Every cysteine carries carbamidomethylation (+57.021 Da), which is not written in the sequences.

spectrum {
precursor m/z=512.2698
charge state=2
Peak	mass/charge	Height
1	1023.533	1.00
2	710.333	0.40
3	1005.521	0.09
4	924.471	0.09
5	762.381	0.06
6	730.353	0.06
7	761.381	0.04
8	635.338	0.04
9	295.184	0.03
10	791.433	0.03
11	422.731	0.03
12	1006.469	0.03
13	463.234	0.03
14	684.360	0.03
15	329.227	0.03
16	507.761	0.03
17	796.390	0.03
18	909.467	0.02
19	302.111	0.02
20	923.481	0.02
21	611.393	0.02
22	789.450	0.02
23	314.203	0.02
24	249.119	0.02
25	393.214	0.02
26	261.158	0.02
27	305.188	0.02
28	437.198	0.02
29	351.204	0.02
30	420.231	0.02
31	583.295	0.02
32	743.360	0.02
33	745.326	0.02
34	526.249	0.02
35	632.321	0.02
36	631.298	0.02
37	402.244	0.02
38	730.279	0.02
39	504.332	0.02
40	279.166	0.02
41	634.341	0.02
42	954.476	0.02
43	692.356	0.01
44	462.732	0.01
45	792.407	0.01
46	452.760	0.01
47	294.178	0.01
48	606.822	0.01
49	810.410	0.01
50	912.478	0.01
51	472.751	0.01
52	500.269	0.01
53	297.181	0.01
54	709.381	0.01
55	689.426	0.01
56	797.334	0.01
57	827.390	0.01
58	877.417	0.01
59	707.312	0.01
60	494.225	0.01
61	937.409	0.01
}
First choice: VK(hib)ETADFK (90%)
Molecular formula: C46H74N10O16 | Share of listed intensity explained: 23% | Bond coverage: 4 of 7 | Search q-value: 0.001 | Source protein: Filamin-A (Flna, Q8BTM8) | Residues: 497-504 | Taxon: Mus musculus | Order taken from the database: E3-D6
Fragment ions: y2 294.18; y6 710.33; y7 924.47; y7++ 462.73; b2 314.20; b6 730.35; b7 877.42; b2-NH3 297.18

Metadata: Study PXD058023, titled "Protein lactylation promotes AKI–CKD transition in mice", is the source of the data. In terms of species, the sample is from Mus musculus. Recorded for this sample: material: kidney. Peptides were generated by digestion with trypsin. The data come from timsTOF Pro. Where isotope peaks gave a fragment's charge, it was converted to its singly charged m/z.